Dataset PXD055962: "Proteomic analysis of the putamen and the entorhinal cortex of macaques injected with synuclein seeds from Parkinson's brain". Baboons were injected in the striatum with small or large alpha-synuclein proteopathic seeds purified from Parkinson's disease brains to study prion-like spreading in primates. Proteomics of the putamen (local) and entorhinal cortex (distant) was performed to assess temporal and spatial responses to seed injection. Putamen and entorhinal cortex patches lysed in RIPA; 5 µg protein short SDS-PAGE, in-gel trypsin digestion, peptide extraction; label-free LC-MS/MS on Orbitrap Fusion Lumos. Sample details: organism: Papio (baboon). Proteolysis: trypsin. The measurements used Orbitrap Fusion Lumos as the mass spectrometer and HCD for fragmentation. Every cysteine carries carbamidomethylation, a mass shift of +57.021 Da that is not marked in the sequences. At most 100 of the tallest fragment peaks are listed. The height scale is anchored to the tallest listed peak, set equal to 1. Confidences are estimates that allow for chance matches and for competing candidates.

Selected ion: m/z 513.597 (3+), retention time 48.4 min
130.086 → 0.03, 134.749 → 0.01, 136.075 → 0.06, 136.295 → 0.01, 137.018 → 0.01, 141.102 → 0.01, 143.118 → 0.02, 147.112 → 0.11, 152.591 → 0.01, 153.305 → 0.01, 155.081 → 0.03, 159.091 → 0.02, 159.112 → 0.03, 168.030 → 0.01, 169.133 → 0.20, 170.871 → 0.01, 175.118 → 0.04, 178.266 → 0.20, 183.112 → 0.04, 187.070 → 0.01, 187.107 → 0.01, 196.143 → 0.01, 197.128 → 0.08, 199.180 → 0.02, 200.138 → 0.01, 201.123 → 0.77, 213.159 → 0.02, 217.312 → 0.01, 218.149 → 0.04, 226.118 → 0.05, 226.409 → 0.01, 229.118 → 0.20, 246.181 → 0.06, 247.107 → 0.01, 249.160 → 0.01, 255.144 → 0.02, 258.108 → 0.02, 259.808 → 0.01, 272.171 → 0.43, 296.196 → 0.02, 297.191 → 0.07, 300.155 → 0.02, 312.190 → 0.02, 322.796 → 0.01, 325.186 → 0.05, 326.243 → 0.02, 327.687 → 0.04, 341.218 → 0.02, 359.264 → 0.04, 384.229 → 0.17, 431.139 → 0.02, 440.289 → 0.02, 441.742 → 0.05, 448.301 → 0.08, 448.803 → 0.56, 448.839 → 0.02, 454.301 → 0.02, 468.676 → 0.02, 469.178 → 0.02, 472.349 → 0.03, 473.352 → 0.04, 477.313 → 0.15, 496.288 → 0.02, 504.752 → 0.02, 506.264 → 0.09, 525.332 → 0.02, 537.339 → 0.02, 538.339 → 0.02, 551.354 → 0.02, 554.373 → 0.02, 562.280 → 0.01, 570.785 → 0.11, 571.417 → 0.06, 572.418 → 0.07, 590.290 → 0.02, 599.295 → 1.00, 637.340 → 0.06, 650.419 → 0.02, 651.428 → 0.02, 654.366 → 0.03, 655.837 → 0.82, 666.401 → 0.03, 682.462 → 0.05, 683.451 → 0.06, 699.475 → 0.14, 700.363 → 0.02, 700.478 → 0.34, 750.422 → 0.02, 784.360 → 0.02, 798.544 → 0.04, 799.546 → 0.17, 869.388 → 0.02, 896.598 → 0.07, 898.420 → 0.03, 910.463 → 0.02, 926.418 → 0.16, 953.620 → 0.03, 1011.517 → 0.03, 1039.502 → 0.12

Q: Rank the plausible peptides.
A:
1) DLLGEEDIPREPR: very strong, 99%

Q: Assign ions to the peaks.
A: y1 +R (175.118) | y2 +P (272.171) | y5 +PRE (654.366) | y5++ (327.687) | y6++ +I (384.229) | y7++ +D (441.742) | y8 +E (1011.517) | y8++ (506.264) | y9++ +E (570.785) | y10++ +G (599.295) | y11++ +L (655.837) | b2 +DL (229.118) | y2-NH3 (255.144) | y5-NH3 (637.340) | y6-NH3 (750.422) | y10-H2O++ (590.290) | a2 (201.123) | int. GE (187.070) | int. LGE (300.155) | int. GEED (431.139) | int. IPRE (496.288)
Likely co-fragmented peptide: AGPVQVLIVK, charge 2, m/z 512.33; its peaks: y1 (147.112) | b3 (226.118) | y2 (246.181) | b4 (325.186) | y3 (359.264) | y4 (472.349) | y5 (571.417) | y6 (699.475) | y7 (798.544)